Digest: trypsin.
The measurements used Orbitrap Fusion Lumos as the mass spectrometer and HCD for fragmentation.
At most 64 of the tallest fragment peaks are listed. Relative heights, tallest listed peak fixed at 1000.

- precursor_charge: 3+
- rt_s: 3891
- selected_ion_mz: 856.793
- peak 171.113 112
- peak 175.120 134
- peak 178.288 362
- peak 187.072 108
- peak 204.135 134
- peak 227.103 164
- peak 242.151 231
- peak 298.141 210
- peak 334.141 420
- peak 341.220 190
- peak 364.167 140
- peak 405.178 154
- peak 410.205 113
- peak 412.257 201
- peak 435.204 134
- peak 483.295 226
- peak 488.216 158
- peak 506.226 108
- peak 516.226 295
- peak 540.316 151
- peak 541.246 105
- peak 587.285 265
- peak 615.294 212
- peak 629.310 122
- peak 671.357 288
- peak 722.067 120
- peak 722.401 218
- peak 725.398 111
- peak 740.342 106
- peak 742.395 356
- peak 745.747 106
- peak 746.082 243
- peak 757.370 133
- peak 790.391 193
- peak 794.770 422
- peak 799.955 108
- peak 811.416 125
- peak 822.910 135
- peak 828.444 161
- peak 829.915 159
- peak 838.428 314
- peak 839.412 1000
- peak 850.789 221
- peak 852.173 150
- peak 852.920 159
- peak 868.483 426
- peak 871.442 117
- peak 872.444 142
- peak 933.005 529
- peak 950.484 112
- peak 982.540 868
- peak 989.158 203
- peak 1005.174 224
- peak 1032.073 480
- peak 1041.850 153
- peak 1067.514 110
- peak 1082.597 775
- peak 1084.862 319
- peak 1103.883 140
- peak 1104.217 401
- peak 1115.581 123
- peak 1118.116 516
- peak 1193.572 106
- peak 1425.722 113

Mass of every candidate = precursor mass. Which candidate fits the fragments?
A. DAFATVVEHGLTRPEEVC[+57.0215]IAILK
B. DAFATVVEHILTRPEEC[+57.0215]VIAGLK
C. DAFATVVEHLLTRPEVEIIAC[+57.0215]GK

C, i.e. DAFATVVEHLLTRPEVEIIAC[+57.0215]GK. b and y ions that find a matching peak: 11 for A, 12 for B and 15 for C.

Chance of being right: 0.99
Assignments:
204.135  y2+
364.167  y3+
435.204  y4+
1115.581  y10+
799.955  y14++
868.483  y15++
933.005  y16++
982.540  y17++
1032.073  y18++
1082.597  y19++
1118.116  y20++
745.747  y20+++
794.770  y21+++
187.072  b2+
334.141  b3+
405.178  b4+
506.226  b5+
488.216  b5-H2O+
587.285  b6-H2O+
850.789  precursor-H2O+++
746.082  y20+++ isotope